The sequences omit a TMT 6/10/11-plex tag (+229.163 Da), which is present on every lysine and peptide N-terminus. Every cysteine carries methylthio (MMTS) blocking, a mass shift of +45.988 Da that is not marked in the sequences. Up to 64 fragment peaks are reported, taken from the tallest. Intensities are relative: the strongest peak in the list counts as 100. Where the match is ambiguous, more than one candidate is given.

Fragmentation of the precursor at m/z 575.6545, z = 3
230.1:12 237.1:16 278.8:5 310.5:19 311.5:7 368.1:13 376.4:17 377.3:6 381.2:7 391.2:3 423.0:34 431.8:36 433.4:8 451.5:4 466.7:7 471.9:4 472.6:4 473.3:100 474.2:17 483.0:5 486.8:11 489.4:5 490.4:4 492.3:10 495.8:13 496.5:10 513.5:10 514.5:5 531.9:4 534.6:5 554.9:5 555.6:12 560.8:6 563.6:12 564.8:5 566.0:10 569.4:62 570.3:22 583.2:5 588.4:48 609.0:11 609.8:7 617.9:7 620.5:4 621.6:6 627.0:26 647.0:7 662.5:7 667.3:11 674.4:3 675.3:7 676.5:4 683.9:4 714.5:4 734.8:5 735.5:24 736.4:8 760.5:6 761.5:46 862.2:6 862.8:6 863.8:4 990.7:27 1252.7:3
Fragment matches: y1 +K at 376.4; y2 +P at 473.3; y3 +D at 588.4; y4 +F at 735.5; y6++ +TQ at 483.0; b3 +LGI at 513.5; b4 +C at 662.5; b5 +V at 761.5; b6++ +T at 431.8; b7 +Q at 990.7; b7++ at 495.8; b8++ +F at 569.4; b9 +D at 1252.7; b9++ at 627.0; b6-H2O++ at 423.0; b7-H2O++ at 486.8; b9-H2O++ at 617.9; y1 isotope at 377.3; y2 isotope at 474.2; y4 isotope at 736.4
Peptide candidates:
- LGICVTQFDPK, 0.99
Modifications: only the fixed ones; Chemical formula: C72[13C]8H131N15[15N]2O20S2; Calculated mass: 1723.9407 Da; Matched intensity: 61%; Protein's organism: Homo sapiens; Observed mass: 1723.942 Da; Order not shown by the fragments: L1-I3

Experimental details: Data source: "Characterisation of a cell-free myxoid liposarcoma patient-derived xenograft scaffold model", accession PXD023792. Organism(s): Homo sapiens. Experimental condition: material: decellularised tumour scaffold; clinical group: myxoid liposarcoma. For digestion, trypsin was used. Instrument: Orbitrap Fusion, CID. Fragment masses are of low resolution, good to about 0.5 m/z.